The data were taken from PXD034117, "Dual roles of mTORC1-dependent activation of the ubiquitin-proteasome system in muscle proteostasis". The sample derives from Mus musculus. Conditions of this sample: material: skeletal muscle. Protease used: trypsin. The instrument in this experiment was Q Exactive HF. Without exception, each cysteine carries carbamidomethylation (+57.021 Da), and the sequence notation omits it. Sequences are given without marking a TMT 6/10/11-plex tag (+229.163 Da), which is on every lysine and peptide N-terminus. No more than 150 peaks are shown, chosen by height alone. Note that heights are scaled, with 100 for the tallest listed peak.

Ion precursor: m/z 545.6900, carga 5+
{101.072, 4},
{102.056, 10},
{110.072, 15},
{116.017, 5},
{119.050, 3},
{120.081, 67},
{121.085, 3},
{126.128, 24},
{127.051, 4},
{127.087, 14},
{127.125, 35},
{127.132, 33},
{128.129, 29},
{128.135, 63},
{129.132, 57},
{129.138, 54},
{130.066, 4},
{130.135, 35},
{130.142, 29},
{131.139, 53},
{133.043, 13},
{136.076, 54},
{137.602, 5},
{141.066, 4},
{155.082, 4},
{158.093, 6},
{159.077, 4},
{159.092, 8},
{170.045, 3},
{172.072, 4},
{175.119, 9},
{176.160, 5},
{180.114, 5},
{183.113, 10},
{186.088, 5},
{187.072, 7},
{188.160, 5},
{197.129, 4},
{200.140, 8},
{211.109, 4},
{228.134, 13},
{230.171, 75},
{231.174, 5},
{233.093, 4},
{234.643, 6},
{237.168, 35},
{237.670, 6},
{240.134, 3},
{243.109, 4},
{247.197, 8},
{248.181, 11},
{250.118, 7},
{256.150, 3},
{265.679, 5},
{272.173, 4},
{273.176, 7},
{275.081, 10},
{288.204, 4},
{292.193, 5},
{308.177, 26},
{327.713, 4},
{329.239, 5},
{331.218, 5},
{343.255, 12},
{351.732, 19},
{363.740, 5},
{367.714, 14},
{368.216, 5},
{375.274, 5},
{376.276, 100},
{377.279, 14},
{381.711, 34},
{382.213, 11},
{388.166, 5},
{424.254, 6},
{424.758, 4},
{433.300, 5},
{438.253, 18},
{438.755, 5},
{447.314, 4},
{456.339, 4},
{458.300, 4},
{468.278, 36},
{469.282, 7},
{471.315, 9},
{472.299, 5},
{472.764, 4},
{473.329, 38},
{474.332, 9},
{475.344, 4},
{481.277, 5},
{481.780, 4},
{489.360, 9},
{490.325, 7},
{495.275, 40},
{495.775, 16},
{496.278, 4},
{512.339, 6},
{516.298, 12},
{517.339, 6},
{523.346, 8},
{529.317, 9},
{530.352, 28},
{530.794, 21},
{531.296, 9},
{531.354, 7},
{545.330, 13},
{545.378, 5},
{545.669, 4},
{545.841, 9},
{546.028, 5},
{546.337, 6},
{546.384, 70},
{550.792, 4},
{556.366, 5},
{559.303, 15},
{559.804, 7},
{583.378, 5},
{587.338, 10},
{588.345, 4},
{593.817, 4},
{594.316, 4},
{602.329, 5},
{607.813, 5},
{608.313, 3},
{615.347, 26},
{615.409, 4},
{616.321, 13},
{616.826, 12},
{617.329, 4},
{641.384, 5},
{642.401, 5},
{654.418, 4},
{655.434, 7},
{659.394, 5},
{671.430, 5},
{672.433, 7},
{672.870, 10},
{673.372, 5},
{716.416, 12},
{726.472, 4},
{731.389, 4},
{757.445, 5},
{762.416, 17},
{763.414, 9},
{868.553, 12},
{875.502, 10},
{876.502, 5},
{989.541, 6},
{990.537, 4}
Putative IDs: {"THFFLNAGNLCNLNYGEGPK": "99%"}
PTMs: only the fixed ones
Elemental formula: C117[13C]8H188N30[15N]2O34S
Theoretical neutral mass: 2723.3896 Da
Cleavages seen: 15 of 19
From protein: Sorting and assembly machinery component 50 homolog (Samm50, Q8BGH2)
Position in protein: 393-412
Organism: Mus musculus
Measured neutral mass: 2723.414 Da
Stretches of unproven order: C11-Y15
Matched peaks:
- y1, 376.276
- y2, 473.329
- y2^2, 237.168
- y3, 530.352
- y3^2, 265.679
- y4, 659.394
- y5, 716.416
- b1, 331.218
- b2, 468.278
- b2^2, 234.643
- b3, 615.347
- b3^2, 308.177
- b4, 762.416
- b4^2, 381.711
- b5, 875.502
- b5^2, 438.253
- b6, 989.541
- b6^2, 495.275
- b7^2, 530.794
- b8^2, 559.303
- b9^2, 616.321
- b10^2, 672.870
- y3-H2O, 512.339
- y4-H2O, 641.384
- b8-NH3^2, 550.792
- b9-NH3^2, 607.813
- int GP-CO, 127.087
- int GP, 155.082
- int NA-CO, 158.093
- int GE-CO, 159.077
- int GN, 172.072
- int NA, 186.088
- int GE, 187.072
- int LN-CO, 200.140
- int LN, 228.134
- int NAG, 243.109
- int CN, 275.081
- int NLC, 388.166
- imm(E), 102.056
- imm(H), 110.072
- imm(F), 120.081
- imm(C(cam)), 133.043
- imm(Y), 136.076
- intact tag, 230.171
- reporter ion, 126.128
- reporter ion, 127.125
- reporter ion, 127.132
- reporter ion, 128.129
- reporter ion, 128.135
- reporter ion, 129.132
- reporter ion, 129.138
- reporter ion, 130.135
- reporter ion, 130.142
- reporter ion, 131.139
- imm(F) 13C, 121.085
- intact tag 13C, 231.174
- y2^2 13C, 237.670
- y1 13C, 377.279
- b4^2 13C, 382.213
- b5^2 13C, 438.755
- b2 13C, 469.282
- y2 13C, 474.332
- b6^2 13C, 495.775
- b6^2 13C2, 496.278
- b7^2 13C, 531.296
- y3 13C, 531.354
- b8^2 13C, 559.804
- b9-NH3^2 13C, 608.313
- b9^2 13C, 616.826
- b9^2 13C2, 617.329
- b10^2 13C, 673.372
- b4 13C, 763.414
- b5 13C, 876.502
- b6 13C, 990.537